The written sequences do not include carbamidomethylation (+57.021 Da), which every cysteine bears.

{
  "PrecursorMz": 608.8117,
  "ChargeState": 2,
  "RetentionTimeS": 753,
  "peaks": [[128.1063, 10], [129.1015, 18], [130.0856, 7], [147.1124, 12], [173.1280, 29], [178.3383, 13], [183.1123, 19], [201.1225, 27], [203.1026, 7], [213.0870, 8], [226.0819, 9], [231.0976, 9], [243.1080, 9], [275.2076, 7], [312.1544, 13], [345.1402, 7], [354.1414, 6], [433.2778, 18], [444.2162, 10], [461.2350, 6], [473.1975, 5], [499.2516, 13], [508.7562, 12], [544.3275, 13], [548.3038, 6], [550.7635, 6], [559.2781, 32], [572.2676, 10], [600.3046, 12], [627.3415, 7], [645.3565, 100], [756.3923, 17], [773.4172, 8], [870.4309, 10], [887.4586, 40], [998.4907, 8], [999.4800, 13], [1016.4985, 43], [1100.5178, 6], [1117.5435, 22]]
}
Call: VTENQPDSAKK (0.99)
Calculated monoisotopic mass: 1215.6095 Da
Error: -0.6 ppm
Matched intensity: 89%
Backbone bonds with an ion: 9 of 10
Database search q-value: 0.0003
Measured neutral mass: 1215.609 Da
Order not shown by the fragments: S8-A9
Fragment ions:
| m/z | ion |
|---|---|
| 129.1015 | y1-18 |
| 130.0856 | y1-17 |
| 147.1124 | y1 |
| 173.1280 | a2 |
| 183.1123 | b2-18 |
| 201.1225 | b2 |
| 203.1026 | int. TE-28 |
| 213.0870 | int. PD |
| 231.0976 | int. TE |
| 243.1080 | int. NQ |
| 275.2076 | y2 |
| 312.1544 | b3-18 |
| 345.1402 | int. TEN |
| 433.2778 | y4 |
| 473.1975 | int. TENQ |
| 499.2516 | int. PDSAK |
| 508.7562 | y9(2+) |
| 548.3038 | y5 |
| 550.7635 | y10-17(2+) |
| 559.2781 | y10(2+) |
| 572.2676 | b5 |
| 600.3046 | precursor-17(2+) |
| 627.3415 | y6-18 |
| 645.3565 | y6 |
| 756.3923 | y7-17 |
| 773.4172 | y7 |
| 870.4309 | y8-17 |
| 887.4586 | y8 |
| 998.4907 | y9-18 |
| 999.4800 | y9-17 |
| 1016.4985 | y9 |
| 1100.5178 | y10-17 |
| 1117.5435 | y10 |

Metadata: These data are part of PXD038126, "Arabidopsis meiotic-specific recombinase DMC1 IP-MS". Material from Arabidopsis thaliana was analysed. The study searched for regulators of the meiotic recombinase DMC1 stability in Arabidopsis by anti-FLAG immunoprecipitation-mass spectrometry of DMC1-FLAG transgenic plants, with empty-vector (FLAG) plants used to remove background interactors. Candidate interactors were analysed for GO enrichment and DMC1 ubiquitination sites were mapped. Sample conditions: treatment: anti-FLAG immunoprecipitation. Peptides were generated by digestion with trypsin. The measurements used Orbitrap Fusion Lumos as the mass spectrometer and HCD for fragmentation.